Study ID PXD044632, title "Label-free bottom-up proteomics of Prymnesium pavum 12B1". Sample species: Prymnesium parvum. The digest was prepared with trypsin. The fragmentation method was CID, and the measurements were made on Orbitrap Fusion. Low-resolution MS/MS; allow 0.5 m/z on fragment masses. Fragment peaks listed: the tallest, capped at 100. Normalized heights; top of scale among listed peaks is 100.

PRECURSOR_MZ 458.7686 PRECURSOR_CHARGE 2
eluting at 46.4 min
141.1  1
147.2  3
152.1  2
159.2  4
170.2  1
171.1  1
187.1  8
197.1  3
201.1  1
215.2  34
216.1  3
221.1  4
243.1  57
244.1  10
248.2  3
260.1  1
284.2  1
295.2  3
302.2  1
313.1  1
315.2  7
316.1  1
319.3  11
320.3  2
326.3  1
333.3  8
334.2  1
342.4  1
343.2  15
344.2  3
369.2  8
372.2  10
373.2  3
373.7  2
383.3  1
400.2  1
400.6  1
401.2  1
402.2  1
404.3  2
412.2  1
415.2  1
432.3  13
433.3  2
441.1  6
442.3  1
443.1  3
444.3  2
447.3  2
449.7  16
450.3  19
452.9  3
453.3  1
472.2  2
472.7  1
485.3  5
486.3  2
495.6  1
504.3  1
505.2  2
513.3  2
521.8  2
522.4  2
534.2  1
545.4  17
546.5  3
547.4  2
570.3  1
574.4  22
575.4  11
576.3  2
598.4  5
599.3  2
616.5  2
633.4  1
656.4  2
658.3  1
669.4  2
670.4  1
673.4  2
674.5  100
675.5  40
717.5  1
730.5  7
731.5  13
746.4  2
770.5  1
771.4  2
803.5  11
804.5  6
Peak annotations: 147.2: y1 +K; 248.2: y2 +T; 319.3: y3 +A; 432.3: y4 +I; 545.4: y5 +I; 674.5: y6 +E; 803.5: y7 +E; 243.1: b2 +LE; 372.2: b3 +E; 485.3: b4 +I; 598.4: b5 +I; 656.4: y6-H2O; 215.2: a2; 449.7: prec-H2O++; 373.2: b3 isotope; 433.3: y4 isotope; 486.3: b4 isotope; 546.5: y5 isotope; 599.3: b5 isotope; 675.5: y6 isotope; 804.5: y7 isotope
Candidates, best first:
  LEEIIATK (99%)
Elemental formula: C41H73N9O14 | Calculated monoisotopic mass: 915.5277 Da | Precursor mass error: -5.5 ppm | Explained intensity: 60% | Bonds covered: 7 of 7 | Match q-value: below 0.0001 | Protein match: peptidylprolyl isomerase (AB1Y20_021047, A0AB34JJ14) | Protein's organism: Prymnesium parvum | Precursor neutral mass: 915.523 Da